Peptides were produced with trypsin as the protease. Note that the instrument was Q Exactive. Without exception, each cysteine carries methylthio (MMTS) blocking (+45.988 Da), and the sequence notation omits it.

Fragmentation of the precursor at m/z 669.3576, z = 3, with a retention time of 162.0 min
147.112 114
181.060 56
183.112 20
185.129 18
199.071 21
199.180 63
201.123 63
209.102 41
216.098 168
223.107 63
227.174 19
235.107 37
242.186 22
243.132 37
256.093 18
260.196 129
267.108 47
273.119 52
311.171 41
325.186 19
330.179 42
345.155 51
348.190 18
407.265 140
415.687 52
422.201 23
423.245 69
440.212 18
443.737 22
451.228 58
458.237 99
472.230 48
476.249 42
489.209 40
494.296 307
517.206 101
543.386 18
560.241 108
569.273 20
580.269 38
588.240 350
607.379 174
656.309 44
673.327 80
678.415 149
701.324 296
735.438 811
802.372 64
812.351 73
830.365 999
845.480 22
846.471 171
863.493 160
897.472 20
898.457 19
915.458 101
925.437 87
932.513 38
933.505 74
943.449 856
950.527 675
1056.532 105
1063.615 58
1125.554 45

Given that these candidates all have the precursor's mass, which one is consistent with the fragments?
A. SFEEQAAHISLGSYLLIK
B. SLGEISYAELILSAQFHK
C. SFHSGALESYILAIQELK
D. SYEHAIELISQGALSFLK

(D)
Matched b and y ions: 3 for A, 2 for B, 3 for C and 18 for D.

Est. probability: 99%
Identified fragments: 147.112 y1 | 183.112 internal IS-H2O | 185.129 internal AI | 199.180 internal LI-CO | 201.123 internal IS | 209.102 internal HA | 216.098 internal SQ | 223.107 a2 | 227.174 internal LI | 235.107 internal SF | 242.186 y2-H2O | 243.132 internal IE | 260.196 y2 | 267.108 internal EH | 273.119 internal SQG | 330.179 internal LSF-H2O | 348.190 internal LSF | 407.265 y3 | 415.687 b7(2+) | 423.245 y8-H2O(2+) | 451.228 internal EHAI | 472.230 b8(2+) | 489.209 a4 | 494.296 y4 | 517.206 b4 | 560.241 a5 | 588.240 b5 | 607.379 y5 | 656.309 b12-NH3(2+) | 673.327 a6 | 678.415 y6 | 701.324 b6 | 735.438 y7 | 802.372 a7 | 812.351 b7-H2O | 830.365 b7 | 845.480 y8-H2O | 846.471 y8-NH3 | 863.493 y8 | 915.458 a8 | 925.437 b8-H2O | 932.513 y9-H2O | 933.505 y9-NH3 | 943.449 b8 | 950.527 y9 | 1056.532 b9 | 1063.615 y10 | 1125.554 b10-H2O